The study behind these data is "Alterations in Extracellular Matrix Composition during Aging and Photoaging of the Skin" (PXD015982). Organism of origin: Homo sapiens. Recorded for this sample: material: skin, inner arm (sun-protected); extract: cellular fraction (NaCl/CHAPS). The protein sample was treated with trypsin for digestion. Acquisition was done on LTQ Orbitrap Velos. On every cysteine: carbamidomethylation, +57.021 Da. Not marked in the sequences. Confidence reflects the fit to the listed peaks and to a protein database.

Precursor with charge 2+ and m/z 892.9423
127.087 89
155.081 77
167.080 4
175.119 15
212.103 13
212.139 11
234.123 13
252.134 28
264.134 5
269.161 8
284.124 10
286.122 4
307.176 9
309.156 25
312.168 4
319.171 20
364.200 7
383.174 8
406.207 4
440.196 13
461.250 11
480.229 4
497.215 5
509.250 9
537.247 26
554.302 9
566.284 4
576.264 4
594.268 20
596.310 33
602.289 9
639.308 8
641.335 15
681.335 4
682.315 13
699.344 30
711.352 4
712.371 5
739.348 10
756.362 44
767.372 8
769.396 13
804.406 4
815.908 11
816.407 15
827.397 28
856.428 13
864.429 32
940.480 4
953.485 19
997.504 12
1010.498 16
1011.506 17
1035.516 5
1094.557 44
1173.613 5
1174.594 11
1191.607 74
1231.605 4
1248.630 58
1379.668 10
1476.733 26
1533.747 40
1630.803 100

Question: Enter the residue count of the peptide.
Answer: The peptide is 20 residues long.

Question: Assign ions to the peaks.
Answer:
ion	m/z
y1	175.12
y3	319.17
y6	602.29
y7	699.34
y8	756.36
y9	827.40
y10	940.48
y11	997.50
y12	1094.56
y13	1191.61
y13^2	596.31
y14	1248.63
y15	1379.67
y16	1476.73
y17	1533.75
y17^2	767.37
y18	1630.80
y18^2	815.91
y19^2	864.43
b2	155.08
b3	252.13
b4	309.16
b5	406.21
b6	537.25
b7	594.27
y7-18	681.34
y7-17	682.32
y13-18	1173.61
y13-17	1174.59
y14-17	1231.61
b3-18	234.12
b7-18	576.26
b12-18	1011.51
a2	127.09
a6	509.25
internal PGE	284.12
internal GPM	286.12
internal PGPM	383.17
internal PGPMG	440.20
internal PPGPM	480.23
y18^2 M+1	816.41

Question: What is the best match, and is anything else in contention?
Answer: GPPGPMGPPGLAGPPGESGR
Posterior probability: 99%

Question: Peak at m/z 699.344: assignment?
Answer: The annotation at m/z 699.344 is y7, which stands for the last 7 residues (PPGESGR), charge 1+.

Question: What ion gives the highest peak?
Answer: The signal at m/z 1630.803 is annotated y18: the last 18 residues (PGPMGPPGLAGPPGESGR), charge 1+.